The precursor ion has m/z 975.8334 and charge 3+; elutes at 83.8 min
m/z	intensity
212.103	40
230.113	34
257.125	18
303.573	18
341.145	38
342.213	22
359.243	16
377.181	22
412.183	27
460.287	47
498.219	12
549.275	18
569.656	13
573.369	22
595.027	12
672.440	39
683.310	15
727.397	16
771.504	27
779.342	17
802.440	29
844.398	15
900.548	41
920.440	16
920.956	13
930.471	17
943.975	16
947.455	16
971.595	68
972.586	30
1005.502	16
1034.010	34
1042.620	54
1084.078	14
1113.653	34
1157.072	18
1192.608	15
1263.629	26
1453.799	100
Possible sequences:
1. SAAFPC[Propionamide]ISTGVFGYPNEAAAEVVLTALR (prob. 0.90)
Formula: C132H205N33O40S; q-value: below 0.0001; Protein match: ADP-ribose glycohydrolase MACROD1 (MACROD1, Q2KHU5); Species: Bos taurus; Stretches of unproven order: S1-A3, P5-Y14, P15-E17, A26-R28
Ions assigned:
212.103	40	b3-H2O
230.113	34	b3
257.125	18	?
303.573	18	?
341.145	38	int PNE
342.213	22	y3-NH3
359.243	16	y3
377.181	22	b4
412.183	27	int PNEA
460.287	47	y4
498.219	12	?
549.275	18	?
569.656	13	?
573.369	22	y5
595.027	12	?
672.440	39	y6
683.310	15	?
727.397	16	y14++
771.504	27	y7
779.342	17	?
802.440	29	?
844.398	15	?
900.548	41	y8
920.440	16	?
920.956	13	?
930.471	17	?
943.975	16	?
947.455	16	?
971.595	68	y9
972.586	30	?
1005.502	16	?
1034.010	34	?
1042.620	54	y10
1084.078	14	?
1113.653	34	y11
1157.072	18	?
1192.608	15	?
1263.629	26	?
1453.799	100	y14

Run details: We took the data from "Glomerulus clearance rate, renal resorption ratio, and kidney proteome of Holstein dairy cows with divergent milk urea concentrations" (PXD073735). Sample origin: Bos taurus. Conditions of this sample: strain: German Holstein; material: kidney cortex and medulla; medium: total mixed ration, 15% crude protein. Proteolytic enzyme: trypsin. Instrument of acquisition: Q Exactive HF.